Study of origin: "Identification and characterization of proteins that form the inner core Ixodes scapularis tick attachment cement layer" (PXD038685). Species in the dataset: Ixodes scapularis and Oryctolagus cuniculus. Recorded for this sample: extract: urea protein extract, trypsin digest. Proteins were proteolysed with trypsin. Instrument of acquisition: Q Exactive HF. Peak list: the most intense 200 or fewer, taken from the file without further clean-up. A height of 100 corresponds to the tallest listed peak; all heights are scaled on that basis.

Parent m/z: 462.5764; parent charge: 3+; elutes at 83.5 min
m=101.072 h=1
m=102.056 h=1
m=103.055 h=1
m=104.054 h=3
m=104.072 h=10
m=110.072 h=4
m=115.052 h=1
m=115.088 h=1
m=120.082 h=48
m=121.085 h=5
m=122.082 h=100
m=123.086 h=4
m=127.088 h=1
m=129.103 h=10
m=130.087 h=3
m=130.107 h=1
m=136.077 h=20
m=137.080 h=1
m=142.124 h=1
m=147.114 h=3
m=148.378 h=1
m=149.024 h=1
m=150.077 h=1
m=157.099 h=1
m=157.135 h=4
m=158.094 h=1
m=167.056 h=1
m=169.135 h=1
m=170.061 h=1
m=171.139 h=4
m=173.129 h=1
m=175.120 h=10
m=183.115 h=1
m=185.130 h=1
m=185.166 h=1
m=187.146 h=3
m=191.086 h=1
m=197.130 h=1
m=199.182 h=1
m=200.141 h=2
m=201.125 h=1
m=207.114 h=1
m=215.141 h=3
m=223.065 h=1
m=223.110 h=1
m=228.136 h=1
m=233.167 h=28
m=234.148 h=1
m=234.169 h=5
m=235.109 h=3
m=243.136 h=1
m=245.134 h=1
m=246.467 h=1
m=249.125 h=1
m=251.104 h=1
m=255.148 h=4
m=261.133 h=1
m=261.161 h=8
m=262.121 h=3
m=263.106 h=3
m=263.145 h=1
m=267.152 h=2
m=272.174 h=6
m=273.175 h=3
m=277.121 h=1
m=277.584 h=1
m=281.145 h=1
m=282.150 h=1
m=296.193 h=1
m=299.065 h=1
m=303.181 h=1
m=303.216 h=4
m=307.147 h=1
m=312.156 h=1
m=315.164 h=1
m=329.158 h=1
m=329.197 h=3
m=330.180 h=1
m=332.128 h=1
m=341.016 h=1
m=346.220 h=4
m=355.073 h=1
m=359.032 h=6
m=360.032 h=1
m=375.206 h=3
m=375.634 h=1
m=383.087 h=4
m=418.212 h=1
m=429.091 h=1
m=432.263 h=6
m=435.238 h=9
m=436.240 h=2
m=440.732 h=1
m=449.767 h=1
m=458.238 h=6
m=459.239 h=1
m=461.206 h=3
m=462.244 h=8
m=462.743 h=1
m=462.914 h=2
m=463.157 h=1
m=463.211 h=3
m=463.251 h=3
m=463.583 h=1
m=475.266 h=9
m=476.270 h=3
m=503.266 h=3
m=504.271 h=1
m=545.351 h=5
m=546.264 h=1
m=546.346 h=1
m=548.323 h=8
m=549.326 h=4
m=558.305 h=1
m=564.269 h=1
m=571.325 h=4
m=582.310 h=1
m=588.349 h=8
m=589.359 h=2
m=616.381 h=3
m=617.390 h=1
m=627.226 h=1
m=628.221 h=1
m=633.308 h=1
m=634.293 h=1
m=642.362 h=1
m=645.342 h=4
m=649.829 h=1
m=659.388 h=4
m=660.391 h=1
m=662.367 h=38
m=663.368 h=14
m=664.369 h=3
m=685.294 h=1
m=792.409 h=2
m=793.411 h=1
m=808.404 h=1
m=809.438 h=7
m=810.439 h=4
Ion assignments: {"175.120": "y1 +R", "346.220": "y2 +K(+43.01)", "475.266": "y3 +E", "588.349": "y4 +L", "659.388": "y5 +A", "215.141": "b2 +LT", "564.269": "b5 +DFS", "158.094": "y1-NH3", "329.197": "y2-NH3", "458.238": "y3-NH3", "571.325": "y4-NH3", "642.362": "y5-NH3", "197.130": "b2-H2O", "312.156": "b3-H2O", "546.264": "b5-H2O", "187.146": "a2", "102.056": "imm(E)", "120.082": "imm(F)", "136.077": "imm(Y)", "121.085": "imm(F) iso1", "137.080": "imm(Y) iso1", "459.239": "y3-NH3 iso1", "476.270": "y3 iso1", "660.391": "y5 iso1"}
Proposed sequence: LTDFSYALEK(+43.01)R
P(correct): 75%
Measured neutral mass: 1384.707 Da